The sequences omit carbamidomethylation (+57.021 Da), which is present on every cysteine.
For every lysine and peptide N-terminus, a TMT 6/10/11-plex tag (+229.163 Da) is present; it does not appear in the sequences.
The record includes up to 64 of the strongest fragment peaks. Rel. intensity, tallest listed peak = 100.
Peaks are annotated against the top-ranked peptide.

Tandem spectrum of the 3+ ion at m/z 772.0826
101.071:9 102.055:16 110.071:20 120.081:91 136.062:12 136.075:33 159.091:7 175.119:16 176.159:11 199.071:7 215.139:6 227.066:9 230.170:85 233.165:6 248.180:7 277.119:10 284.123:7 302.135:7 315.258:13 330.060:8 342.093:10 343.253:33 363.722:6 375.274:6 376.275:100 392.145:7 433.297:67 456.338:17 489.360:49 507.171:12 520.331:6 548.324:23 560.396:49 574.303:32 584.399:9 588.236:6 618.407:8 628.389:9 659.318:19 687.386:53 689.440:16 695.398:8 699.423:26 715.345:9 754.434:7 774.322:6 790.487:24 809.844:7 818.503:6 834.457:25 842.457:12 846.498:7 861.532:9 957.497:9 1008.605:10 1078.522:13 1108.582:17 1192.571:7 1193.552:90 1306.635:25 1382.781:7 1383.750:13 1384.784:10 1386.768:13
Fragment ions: y1 +K at 376.275, y2 +I at 489.360, y3 +A at 560.396, y4 +E at 689.440, y5 +T at 790.487, y6 +A at 861.532, b3 +TQD at 574.303, b4 +I at 687.386, b5 +F at 834.457, b7 +ED at 1078.522, b8 +D at 1193.552, b9 +I at 1306.635, FE internal at 277.119, ATE-H2O internal at 284.123, ATE internal at 302.135, FED internal at 392.145, FEDD internal at 507.171, Q immonium at 101.071, E immonium at 102.055, F immonium at 120.081, tag ion at 230.170
Potential peptides:
#1 TQDIFEDDIFATEAIK	99%
Bonds covered: 12 of 15; Measured neutral mass: 2313.226 Da; Residues whose order the peaks leave open: T1-D3, E6-D7

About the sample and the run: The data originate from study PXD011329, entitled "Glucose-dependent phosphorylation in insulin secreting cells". Material from Rattus norvegicus was analysed. Sample conditions: strain: INS-1E; material: cell lysate; medium: Krebs-Ringer bicarbonate HEPES buffer; extract: TiO2 phosphopeptide-enriched; multiplexed conditions: high glucose 16.7 mM and low glucose 2.5 mM at 5, 30 and 60 min. Protease: trypsin. The mass spectrometer was LTQ Orbitrap Elite.